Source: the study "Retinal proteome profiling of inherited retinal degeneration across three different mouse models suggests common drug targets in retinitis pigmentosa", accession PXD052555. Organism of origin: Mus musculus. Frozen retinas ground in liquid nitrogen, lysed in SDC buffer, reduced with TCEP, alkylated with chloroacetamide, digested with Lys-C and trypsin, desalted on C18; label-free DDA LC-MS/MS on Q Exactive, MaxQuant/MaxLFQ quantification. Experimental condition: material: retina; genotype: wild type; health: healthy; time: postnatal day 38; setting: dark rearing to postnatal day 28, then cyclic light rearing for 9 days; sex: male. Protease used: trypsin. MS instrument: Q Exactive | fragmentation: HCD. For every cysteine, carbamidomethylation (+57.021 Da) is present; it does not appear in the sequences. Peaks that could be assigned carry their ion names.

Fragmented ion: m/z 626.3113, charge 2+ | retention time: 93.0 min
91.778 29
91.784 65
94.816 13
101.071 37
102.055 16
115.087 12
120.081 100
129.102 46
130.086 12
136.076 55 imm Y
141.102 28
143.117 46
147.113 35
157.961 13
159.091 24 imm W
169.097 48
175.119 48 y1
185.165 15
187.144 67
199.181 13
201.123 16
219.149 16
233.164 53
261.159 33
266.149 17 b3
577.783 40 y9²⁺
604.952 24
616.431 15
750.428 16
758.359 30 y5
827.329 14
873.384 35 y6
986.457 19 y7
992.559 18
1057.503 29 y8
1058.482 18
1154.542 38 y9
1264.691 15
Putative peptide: PPAIDWAYYR (firm)
Molecular formula: C61H82N14O15
Theoretical neutral mass: 1250.6084 Da
Mass error: -0.3 ppm
Intensity explained: 29%
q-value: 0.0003